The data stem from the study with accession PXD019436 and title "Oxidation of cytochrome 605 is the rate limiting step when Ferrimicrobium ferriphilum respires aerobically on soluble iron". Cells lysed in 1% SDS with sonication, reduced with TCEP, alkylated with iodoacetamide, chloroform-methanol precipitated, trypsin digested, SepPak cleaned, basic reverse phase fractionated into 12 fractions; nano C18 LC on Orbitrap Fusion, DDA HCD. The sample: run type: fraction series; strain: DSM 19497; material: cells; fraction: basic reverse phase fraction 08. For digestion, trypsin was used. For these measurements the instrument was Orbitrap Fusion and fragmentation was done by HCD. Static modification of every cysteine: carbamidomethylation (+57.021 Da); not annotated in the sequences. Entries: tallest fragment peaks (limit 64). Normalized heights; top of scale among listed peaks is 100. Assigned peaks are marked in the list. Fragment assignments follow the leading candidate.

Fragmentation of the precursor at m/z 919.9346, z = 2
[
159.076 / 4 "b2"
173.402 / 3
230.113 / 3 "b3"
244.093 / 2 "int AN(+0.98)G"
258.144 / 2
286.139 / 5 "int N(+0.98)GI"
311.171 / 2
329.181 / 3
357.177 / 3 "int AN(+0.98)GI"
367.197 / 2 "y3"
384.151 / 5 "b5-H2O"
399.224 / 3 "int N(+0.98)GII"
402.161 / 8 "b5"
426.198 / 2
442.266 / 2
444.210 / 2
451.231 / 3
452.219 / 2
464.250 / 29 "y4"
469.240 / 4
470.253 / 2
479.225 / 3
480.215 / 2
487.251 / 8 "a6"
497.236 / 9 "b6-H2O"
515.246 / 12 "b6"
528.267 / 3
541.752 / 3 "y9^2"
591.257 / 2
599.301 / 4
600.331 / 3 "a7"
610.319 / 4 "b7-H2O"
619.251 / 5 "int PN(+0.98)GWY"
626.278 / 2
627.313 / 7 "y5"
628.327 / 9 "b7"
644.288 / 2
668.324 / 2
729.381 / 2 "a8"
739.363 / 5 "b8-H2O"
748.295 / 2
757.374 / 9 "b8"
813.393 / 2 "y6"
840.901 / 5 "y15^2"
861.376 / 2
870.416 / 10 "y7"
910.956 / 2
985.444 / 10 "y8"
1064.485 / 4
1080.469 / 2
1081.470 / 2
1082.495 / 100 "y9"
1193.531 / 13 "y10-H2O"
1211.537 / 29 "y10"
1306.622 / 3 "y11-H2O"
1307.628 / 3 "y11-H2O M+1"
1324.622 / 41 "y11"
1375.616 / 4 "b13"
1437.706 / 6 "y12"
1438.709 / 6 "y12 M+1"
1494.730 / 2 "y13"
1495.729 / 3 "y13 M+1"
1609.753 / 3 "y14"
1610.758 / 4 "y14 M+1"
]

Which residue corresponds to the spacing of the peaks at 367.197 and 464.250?
The residue matching the gap of 97.053 is proline (P), residue mass 97.053.

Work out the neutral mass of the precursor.
That works out to 1837.855 Da: (m/z − 1.00728) × 2.

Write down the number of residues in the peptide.
The peptide has 17 residues.

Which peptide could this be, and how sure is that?
SAAN(+0.98)GIIEPN(+0.98)GWYPGYK (prob. 0.99)

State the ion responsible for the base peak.
The m/z 1082.495 peak is y9, meaning the last 9 residues (PNGWYPGYK), charge 1+.

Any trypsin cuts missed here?
None were missed.